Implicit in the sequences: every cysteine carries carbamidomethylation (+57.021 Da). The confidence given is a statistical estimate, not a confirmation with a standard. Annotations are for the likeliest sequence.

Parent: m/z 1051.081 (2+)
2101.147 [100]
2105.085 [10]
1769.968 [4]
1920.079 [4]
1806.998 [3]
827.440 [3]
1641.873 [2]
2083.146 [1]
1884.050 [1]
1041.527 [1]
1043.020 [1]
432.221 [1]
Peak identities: 432.221 is y3, 827.440 is y7, 1769.968 is y16, 1806.998 is b17, 1920.079 is b18, 2101.147 is prec
Putative peptide: FALPSPQHILGLPIGQHIY (probable, 90%)
Modifications: none; Formula: C101H153N25O24; Theoretical neutral mass: 2100.1520 Da; Intensity explained: 88%; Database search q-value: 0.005; Source protein: NADH-cytochrome b5 reductase 3 (Cyb5r3, Q9DCN2); Location: 62-80; Species: Mus musculus; Order not shown by the fragments: F1-L3, P4-L12, P13-Q16

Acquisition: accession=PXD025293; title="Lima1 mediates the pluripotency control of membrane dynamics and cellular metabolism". organism=Mus musculus. Recorded for this sample: treatment: proximity-dependent biotinylation of Lima1 interactors; extract: anti-biotin antibody enrichment of biotinylated peptides. Enzymatic digestion was performed using trypsin. Measurements were performed with timsTOF Pro as the instrument. Multiply charged fragments may be listed at their singly charged m/z, since the data were charge-deconvoluted.